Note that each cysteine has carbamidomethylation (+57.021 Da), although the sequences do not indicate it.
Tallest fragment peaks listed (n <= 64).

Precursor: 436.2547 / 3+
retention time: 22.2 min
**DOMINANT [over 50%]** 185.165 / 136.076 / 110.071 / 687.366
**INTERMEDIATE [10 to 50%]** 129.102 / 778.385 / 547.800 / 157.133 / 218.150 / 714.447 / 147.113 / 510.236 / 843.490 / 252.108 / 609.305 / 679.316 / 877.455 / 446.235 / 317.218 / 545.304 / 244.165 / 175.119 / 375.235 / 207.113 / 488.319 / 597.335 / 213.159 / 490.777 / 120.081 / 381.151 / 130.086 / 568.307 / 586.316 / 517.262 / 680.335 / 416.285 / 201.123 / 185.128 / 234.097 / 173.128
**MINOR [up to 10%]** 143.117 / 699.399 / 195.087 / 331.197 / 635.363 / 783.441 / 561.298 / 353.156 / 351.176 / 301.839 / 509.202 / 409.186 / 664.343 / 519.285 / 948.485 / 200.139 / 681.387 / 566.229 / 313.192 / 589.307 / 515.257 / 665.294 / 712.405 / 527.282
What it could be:
1) LVGGHEGAGIVVAK [99%]
Modifications: none
Formula: C58H99N17O17
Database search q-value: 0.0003
From protein: alcohol dehydrogenase (SMACR_02442, A0A8S8ZTK0)
Species: Sordaria macrospora
Termini: one end was not made by the enzyme
Order not shown by the fragments: G7-G9
Peak assignments:
110.071 → H immonium
129.102 → y1-H2O
130.086 → y1-NH3
147.113 → y1
185.165 → a2
195.087 → GH internal
200.139 → y2-H2O
201.123 → y2-NH3
213.159 → b2
218.150 → y2
252.108 → GGH internal
317.218 → y3
351.176 → VGGH internal
381.151 → GGHE internal
416.285 → y4
446.235 → b10 2+
490.777 → y10 2+
519.285 → y11 2+
545.304 → b12 2+
547.800 → y12 2+
597.335 → y13 2+
714.447 → y8
778.385 → b9
843.490 → y9

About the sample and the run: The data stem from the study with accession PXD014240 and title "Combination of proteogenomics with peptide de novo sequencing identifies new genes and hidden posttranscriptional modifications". The sample originates from Sordaria macrospora. Recorded for this sample: strain: R19027 (wild type); genotype: wild type; genome: PRJNA391581; material: mycelium; time: 7 days; medium: BMM liquid medium; method: trypsin digestion, pH 8. Digestion protease: trypsin.